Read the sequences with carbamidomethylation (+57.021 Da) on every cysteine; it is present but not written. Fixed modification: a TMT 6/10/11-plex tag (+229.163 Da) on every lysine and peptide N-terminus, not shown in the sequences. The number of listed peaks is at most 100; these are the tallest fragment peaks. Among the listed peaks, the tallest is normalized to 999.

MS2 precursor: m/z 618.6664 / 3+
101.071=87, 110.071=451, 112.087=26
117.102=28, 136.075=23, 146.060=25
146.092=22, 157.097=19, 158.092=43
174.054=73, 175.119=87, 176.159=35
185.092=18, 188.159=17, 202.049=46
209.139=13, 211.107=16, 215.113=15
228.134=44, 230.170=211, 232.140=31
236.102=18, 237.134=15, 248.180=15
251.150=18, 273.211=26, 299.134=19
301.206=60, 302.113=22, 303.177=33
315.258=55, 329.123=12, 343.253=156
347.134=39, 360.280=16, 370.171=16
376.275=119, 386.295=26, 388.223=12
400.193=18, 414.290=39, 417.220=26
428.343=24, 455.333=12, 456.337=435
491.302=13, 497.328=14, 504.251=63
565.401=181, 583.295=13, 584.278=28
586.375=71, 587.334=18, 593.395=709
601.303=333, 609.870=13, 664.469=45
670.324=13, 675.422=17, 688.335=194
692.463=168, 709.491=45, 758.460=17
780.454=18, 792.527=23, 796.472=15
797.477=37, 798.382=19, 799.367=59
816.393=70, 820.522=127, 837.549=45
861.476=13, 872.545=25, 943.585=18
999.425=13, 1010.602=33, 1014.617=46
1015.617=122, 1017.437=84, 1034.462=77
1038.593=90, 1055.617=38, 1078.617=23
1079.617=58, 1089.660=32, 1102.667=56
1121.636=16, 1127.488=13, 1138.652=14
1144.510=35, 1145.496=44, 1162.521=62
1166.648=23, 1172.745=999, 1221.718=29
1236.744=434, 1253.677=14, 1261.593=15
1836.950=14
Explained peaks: 175.119 -> y1; 232.140 -> y2; 303.177 -> y3; 417.220 -> y4; 504.251 -> y5; 601.303 -> y6; 688.335 -> y7; 816.393 -> y8; 1034.462 -> y9; 1162.521 -> y10; 1261.593 -> y11; 343.253 -> b1; 456.337 -> b2; 593.395 -> b3; 692.463 -> b4; 820.522 -> b5; 1038.593 -> b6; 1166.648 -> b7; 1253.677 -> b8; 158.092 -> y1-NH3; 215.113 -> y2-NH3; 400.193 -> y4-NH3; 583.295 -> y6-H2O; 584.278 -> y6-NH3; 670.324 -> y7-H2O; 798.382 -> y8-H2O; 799.367 -> y8-NH3; 1017.437 -> y9-NH3; 1144.510 -> y10-H2O; 1145.496 -> y10-NH3; 315.258 -> a1; 428.343 -> a2; 565.401 -> a3; 664.469 -> a4; 792.527 -> a5; 1010.602 -> a6; 1138.652 -> a7; 157.097 -> internal SP-CO; 185.092 -> internal SP; 209.139 -> internal HV-CO; 228.134 -> internal VQ; 237.134 -> internal HV; 251.150 -> internal LH; 299.134 -> internal PSN; 347.134 -> internal QW(diox); 370.171 -> internal PSNA; 101.071 -> Imm-Q; 110.071 -> Imm-H; 112.087 -> Imm-R-NH3; 230.170 -> whole tag
Ranked matches:
1) ILHVQW(diox)QSPSNAGR: 0.90
Modified residues: dioxidation on W6; Chemical formula: C78[13C]4H129N24[15N]O24; Theoretical neutral mass: 1852.9747 Da; Precursor mass error: +1.4 ppm; Matched intensity: 60%; Cleavages seen: 13 of 13; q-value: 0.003; Protein's organism: Nematostella vectensis; Order taken from the database: none

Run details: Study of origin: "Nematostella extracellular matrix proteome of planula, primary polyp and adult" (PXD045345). This one is from Nematostella vectensis. Sample conditions: material: decellularized mesoglea (extracellular matrix). Digested with trypsin. Data acquired on Q Exactive.